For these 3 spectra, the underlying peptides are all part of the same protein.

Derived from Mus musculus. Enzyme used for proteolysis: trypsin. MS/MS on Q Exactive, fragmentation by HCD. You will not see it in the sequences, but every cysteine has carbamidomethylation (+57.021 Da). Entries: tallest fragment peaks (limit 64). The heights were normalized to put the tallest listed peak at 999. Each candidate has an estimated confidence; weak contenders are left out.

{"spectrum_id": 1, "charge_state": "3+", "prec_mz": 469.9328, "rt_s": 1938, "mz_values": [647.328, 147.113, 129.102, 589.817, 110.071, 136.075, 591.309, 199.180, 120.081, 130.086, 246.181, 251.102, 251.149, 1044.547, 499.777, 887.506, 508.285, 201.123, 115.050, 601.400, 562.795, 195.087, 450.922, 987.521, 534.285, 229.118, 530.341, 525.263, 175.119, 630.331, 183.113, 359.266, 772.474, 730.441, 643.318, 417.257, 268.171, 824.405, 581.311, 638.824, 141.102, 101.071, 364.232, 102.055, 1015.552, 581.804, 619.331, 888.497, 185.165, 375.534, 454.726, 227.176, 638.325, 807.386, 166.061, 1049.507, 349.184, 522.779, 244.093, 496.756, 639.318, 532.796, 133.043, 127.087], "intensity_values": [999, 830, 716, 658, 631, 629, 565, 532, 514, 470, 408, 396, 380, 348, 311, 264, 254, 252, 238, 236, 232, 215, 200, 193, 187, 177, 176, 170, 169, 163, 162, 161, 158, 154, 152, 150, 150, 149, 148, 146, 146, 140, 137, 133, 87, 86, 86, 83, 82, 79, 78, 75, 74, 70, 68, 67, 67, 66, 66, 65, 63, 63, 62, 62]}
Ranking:
#1 ILHGPCEK[GG]IVK (very high)
Fragment annotation:
102.055: imm(E)
110.071: imm(H)
129.102: y1-H2O
130.086: y1-NH3
133.043: imm(C(cam))
147.113: y1
199.180: a2
227.176: b2
246.181: y2
359.266: y3
364.232: b3
522.779: y8(2+)
525.263: b8(2+)
581.804: b9(2+)
591.309: y9(2+)
601.400: y4
730.441: y5
807.386: b7
987.521: y7
1044.547: y8
1049.507: b8

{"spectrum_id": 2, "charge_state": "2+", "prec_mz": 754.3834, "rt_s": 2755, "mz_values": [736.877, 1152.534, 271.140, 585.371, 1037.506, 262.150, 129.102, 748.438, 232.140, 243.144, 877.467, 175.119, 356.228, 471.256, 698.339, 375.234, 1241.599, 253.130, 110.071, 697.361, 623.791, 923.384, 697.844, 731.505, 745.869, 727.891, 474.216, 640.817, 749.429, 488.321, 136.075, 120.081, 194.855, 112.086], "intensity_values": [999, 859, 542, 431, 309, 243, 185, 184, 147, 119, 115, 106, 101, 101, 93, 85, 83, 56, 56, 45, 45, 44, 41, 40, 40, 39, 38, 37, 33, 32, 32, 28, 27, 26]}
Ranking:
#1 LK[GG]DCEYPLISR (very high)
Fragment annotation:
112.086: imm(R-NH3)
136.075: imm(Y)
175.119: y1
262.150: y2
356.228: b2
375.234: y3
471.256: b3
488.321: y4
585.371: y5
697.844: y10(2+)
745.869: prec-NH3(2+)
748.438: y6
877.467: y7
923.384: b6
1037.506: y8
1152.534: y9

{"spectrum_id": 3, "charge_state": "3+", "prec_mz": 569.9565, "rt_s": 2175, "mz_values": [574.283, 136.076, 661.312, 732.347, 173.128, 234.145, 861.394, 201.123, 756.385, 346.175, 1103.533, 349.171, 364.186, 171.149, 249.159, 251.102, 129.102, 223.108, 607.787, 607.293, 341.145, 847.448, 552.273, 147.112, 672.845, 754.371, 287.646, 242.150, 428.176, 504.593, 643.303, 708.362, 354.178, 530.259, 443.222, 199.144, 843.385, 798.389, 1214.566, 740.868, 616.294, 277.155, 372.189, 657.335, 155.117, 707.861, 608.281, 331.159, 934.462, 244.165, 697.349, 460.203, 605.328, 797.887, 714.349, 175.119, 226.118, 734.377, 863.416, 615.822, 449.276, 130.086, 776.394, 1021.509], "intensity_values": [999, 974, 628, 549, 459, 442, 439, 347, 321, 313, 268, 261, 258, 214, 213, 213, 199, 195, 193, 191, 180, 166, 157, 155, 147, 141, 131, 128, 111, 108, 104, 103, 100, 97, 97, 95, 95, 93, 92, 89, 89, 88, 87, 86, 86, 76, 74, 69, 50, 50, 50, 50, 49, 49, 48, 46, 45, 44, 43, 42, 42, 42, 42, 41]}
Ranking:
#1 LSYLQK[GG]EASPQDSK (very high)
Fragment annotation:
129.102: y1-H2O
130.086: y1-NH3
136.076: imm(Y)
147.112: y1
173.128: a2
201.123: b2
223.108: int SY-CO
226.118: int PQ
234.145: y2
242.150: int LQ
249.159: int YL-CO
251.102: int SY
277.155: int YL
287.646: y5(2+)
331.159: y6(2+)
341.145: int PQD
346.175: b3-H2O
349.171: y3
354.178: int K[GG]E-H2O
364.186: b3
372.189: int K[GG]E
428.176: int SPQD
443.222: int K[GG]EA
460.203: y4-NH3
530.259: int K[GG]EAS
552.273: y9(2+)
574.283: y5
605.328: b5
607.293: y10-H2O(2+)
607.787: y10-NH3(2+)
616.294: y10(2+)
643.303: y6-H2O
661.312: y6
672.845: y11(2+)
732.347: y7
754.371: y12(2+)
797.887: y13(2+)
798.389: y13(2+)+i
843.385: y8-H2O
861.394: y8
1103.533: y9
1214.566: y10-NH3

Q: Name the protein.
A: Ras association domain-containing protein 4 (Rassf4, Q8CB96).

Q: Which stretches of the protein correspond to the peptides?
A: LSYLQKEASPQDSK (90-103), LKDCEYPLISR (234-244), ILHGPCEKIVK (245-255).

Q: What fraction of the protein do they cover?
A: Together they cover 36 out of 322 residues (11%).